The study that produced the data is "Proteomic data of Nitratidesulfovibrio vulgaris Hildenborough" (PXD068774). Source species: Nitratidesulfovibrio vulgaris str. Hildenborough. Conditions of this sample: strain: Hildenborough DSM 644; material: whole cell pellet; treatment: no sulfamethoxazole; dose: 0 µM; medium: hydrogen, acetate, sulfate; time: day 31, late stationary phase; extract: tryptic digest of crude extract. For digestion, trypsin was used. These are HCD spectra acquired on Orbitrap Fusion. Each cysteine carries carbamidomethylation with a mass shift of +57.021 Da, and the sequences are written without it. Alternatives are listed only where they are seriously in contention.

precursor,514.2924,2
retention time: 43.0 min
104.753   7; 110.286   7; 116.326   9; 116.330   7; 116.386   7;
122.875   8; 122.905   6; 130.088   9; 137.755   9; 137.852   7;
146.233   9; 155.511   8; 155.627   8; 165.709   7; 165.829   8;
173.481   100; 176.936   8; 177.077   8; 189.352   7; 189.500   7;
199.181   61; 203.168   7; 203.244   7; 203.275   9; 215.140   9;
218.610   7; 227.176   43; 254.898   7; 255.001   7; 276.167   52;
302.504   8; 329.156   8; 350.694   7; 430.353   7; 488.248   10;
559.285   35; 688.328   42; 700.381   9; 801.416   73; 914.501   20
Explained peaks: 276.17: y_2 +TR; 488.25: y_4 +PD; 559.29: y_5 +A; 688.33: y_6 +E; 801.42: y_7 +L; 914.50: y_8 +L; 227.18: b_2 +IL; 199.18: a_2
Shortlist:
1. ILLEAPDTR | 0.99
Mods: none | Theoretical neutral mass: 1026.5710 Da | Precursor mass error: -0.7 ppm | Explained intensity: 50% | Bonds covered: 6 of 8 | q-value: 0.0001 | Precursor neutral mass: 1026.570 Da | Residues the ladder does not order: P6-D7, T8-R9